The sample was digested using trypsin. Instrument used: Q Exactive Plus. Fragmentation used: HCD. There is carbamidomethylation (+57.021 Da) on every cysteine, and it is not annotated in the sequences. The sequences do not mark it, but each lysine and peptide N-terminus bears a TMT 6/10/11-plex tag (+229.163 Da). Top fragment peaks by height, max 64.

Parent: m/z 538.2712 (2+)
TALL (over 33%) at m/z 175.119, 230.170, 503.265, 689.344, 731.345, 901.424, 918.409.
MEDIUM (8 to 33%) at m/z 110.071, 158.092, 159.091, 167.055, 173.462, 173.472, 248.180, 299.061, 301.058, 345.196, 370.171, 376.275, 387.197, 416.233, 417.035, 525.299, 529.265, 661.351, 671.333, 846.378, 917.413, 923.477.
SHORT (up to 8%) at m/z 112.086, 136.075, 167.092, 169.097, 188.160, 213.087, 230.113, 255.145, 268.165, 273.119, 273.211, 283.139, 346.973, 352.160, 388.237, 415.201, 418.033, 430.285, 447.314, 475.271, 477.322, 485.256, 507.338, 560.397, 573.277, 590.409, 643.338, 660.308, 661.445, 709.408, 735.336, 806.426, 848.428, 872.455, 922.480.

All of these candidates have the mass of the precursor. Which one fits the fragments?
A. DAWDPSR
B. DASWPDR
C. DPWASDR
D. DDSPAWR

DASWPDR (B). A count of matched b and y ions gives 6 for A, 10 for B, 4 for C and 4 for D.

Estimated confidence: 0.98
Peak labels: {"y1": 175.119, "b6": 901.424, "b4": 689.344, "b3": 503.265, "y6": 731.345, "whole tag": 230.170, "y3-NH3": 370.171, "a4": 661.351, "b1": 345.196, "y3": 387.197, "b2": 416.233, "b4-H2O": 671.333, "Imm-W": 159.091, "y1-NH3": 158.092, "p-H2O++": 529.265, "a2": 388.237, "y2-NH3": 273.119, "internal PD": 213.087, "y5": 660.308, "Imm-R-NH3": 112.086, "y4": 573.277, "a3": 475.271, "b3-H2O": 485.256}